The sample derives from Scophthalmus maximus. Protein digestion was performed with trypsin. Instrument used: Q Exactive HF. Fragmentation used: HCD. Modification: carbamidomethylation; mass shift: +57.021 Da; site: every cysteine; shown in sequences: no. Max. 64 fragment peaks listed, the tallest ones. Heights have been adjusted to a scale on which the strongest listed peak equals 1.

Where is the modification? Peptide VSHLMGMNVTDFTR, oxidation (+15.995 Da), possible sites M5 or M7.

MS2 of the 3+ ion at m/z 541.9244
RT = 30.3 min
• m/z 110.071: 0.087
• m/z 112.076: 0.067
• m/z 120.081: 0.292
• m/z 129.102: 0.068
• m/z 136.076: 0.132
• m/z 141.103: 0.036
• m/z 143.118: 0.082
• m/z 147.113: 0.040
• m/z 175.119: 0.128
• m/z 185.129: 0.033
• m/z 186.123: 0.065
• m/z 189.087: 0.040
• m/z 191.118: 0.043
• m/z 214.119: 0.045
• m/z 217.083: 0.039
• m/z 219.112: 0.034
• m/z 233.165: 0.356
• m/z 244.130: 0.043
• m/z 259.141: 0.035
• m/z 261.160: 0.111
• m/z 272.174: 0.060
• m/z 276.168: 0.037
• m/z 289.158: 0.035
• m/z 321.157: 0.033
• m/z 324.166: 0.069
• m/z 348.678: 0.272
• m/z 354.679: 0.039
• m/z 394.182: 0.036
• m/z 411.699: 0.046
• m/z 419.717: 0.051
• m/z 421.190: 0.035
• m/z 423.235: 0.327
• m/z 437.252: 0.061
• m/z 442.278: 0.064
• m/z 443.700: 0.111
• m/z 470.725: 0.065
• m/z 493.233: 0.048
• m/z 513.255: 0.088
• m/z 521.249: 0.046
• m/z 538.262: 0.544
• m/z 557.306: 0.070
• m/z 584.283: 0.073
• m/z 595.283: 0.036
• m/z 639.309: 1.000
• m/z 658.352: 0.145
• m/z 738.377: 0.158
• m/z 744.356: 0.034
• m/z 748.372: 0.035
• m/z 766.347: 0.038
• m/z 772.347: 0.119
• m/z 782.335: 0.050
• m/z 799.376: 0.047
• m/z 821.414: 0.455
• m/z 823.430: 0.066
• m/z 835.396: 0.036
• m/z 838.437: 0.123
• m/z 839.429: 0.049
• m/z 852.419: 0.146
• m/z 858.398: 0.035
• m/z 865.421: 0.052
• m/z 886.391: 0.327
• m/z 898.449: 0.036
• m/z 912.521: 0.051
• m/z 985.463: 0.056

With the modification at M5, the peptide reads VSHLM(+15.99)GMNVTDFTR. b6(2+) at 321.157 and b5 at 584.283: consistent with M5, not with M7.

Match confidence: 98%
Identified fragments:
110.071 → imm H
120.081 → imm F
175.119 → y1
186.123 → int. NV-CO
189.087 → int. TD-CO
214.119 → int. NV
217.083 → int. TD
259.141 → y2-NH3
276.168 → y2
321.157 → b6(2+)
324.166 → b3
423.235 → y3
437.252 → b4
443.700 → b8(2+)
493.233 → b9(2+)
538.262 → y4
584.283 → b5
639.309 → y5
738.377 → y6
744.356 → a7
772.347 → b7
835.396 → y7-NH3
852.419 → y7
858.398 → a8
886.391 → b8
985.463 → b9